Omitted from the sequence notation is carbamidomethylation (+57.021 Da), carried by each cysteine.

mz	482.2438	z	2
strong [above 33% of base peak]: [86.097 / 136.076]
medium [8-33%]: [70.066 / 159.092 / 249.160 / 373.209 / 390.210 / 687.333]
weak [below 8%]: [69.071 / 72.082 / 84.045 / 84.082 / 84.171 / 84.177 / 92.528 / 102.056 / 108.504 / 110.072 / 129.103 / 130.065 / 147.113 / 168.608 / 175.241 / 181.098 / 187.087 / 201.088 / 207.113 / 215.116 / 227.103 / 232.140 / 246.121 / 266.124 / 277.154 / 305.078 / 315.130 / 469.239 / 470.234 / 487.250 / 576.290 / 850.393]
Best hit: IYAENPEK
Estimated confidence: firm
Molecular formula: C43H66N10O15; Calculated monoisotopic mass: 962.4709 Da; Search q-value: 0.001; Protein's organism: Sordaria macrospora; Measured neutral mass: 962.473 Da; Order not shown by the fragments: A3-E4, P6-E7
Interpreted peaks:
m/z 86.097: imm L/I
m/z 136.076: imm Y
m/z 249.160: a2
m/z 373.209: y3
m/z 687.333: y6
m/z 70.066: imm P
m/z 84.045: imm E-H2O
m/z 102.056: imm E
m/z 277.154: b2
m/z 129.103: y1-H2O
m/z 487.250: y4
m/z 147.113: y1
m/z 227.103: internal PE
m/z 84.082: imm K-NH3
m/z 850.393: y7
m/z 315.130: internal AEN
m/z 201.088: internal AE
m/z 469.239: y4-H2O

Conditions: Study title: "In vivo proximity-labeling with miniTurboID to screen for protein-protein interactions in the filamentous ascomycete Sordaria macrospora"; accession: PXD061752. The sample was obtained from Sordaria macrospora. Sample conditions: material: mycelium, biotin affinity-enriched proteins; medium: Biomalt maize medium. Digest: trypsin. Which instrument? Q Exactive HF. Note that fragments of known charge are reported as if singly charged.